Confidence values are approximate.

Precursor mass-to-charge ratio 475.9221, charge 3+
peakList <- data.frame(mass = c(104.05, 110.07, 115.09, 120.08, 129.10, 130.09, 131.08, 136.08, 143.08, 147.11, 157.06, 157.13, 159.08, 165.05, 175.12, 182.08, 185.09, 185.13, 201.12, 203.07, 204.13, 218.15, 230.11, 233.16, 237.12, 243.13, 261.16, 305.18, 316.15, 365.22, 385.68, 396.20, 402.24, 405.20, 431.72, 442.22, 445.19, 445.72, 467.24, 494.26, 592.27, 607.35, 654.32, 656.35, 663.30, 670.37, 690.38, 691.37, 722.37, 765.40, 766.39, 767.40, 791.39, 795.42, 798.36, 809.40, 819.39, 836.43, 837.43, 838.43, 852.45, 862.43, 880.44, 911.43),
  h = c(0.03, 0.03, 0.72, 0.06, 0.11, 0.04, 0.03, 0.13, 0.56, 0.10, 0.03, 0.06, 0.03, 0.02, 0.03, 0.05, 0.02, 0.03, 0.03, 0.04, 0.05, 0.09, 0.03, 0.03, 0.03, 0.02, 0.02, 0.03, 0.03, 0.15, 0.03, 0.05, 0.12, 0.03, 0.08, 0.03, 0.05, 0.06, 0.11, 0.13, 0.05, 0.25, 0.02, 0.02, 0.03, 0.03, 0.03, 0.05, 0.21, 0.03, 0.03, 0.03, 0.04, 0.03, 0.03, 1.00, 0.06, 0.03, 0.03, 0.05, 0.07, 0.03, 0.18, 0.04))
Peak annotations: 147.11 y1, 204.13 y2, 305.18 y3, 402.24 y4, 798.36 b7, 911.43 b8, 129.10 y1-H2O, 130.09 y1-NH3, 136.08 imm Y
Peptide candidates:
1. SGYGRNYLIPTGK - strong
Theoretical neutral mass: 1424.7412 Da
Error: +2.3 ppm
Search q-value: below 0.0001
Residues whose order the peaks leave open: S1-Y7
Likely interfering peptide: AASDLEFAK (2+), giving 143.08 b2, 218.15 y2, 230.11 b3, 365.22 y3, 494.26 y4, 607.35 y5, 722.37 y6, 809.40 y7, 880.44 y8

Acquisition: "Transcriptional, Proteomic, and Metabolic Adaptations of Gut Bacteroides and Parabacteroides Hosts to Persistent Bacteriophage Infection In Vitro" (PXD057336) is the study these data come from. For digestion, trypsin was used. Note that the data were acquired on Orbitrap Exploris 480 with HCD fragmentation.